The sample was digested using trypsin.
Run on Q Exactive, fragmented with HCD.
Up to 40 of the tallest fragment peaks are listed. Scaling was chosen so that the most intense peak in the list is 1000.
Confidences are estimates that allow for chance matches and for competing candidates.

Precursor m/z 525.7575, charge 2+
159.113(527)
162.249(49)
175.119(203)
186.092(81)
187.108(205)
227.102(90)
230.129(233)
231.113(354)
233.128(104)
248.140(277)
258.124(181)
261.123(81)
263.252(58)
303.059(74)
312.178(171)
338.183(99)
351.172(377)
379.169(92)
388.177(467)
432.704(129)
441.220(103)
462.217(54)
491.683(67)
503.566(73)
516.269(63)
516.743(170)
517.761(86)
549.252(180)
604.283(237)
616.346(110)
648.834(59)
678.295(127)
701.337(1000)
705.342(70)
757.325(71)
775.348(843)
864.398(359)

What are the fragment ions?
175.119 y1 | 312.178 y2 | 441.220 y3 | 604.283 y4 | 701.337 y5 | 351.172 y5²⁺ | 864.398 y6 | 432.704 y6²⁺ | 187.108 b2 | 159.113 a2 | 233.128 int YP-CO | 261.123 int YP

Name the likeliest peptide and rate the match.
SVYPYEHR, good

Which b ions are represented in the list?
b2.

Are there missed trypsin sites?
Count: 0.